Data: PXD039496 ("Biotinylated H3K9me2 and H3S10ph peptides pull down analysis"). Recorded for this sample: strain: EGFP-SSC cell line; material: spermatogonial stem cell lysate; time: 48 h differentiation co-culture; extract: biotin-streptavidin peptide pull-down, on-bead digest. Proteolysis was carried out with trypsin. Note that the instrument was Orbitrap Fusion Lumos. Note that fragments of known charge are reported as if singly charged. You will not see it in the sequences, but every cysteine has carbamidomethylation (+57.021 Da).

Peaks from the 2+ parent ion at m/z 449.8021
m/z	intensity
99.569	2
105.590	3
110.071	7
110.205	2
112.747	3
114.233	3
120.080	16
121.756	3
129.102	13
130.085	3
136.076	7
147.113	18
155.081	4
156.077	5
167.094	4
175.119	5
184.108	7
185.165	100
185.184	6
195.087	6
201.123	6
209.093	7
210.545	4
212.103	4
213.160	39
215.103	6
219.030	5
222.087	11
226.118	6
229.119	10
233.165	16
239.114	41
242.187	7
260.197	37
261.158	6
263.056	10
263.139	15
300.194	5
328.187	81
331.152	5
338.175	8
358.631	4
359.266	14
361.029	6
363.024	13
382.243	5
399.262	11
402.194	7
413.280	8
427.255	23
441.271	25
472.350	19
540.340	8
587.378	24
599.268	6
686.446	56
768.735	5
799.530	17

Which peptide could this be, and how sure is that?
VLVDLVLK (prob. 0.99)

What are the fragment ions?
  147.11 y1+
  260.20 y2+
  359.27 y3+
  472.35 y4+
  587.38 y5+
  686.45 y6+
  799.53 y7+
  213.16 b2+
  427.26 b4+
  540.34 b5+
  129.10 y1-H2O+
  130.09 y1-NH3+
  242.19 y2-H2O+
  185.17 a2+
  399.26 a4+
  201.12 int. DL-CO
  215.10 int. VD
  229.12 int. DL
  328.19 int. LVD
  441.27 int. LVDL

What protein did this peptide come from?
Preferentially expressed antigen in melanoma-like protein 1 (Pramel1, Q99MW3), residues 146 to 153.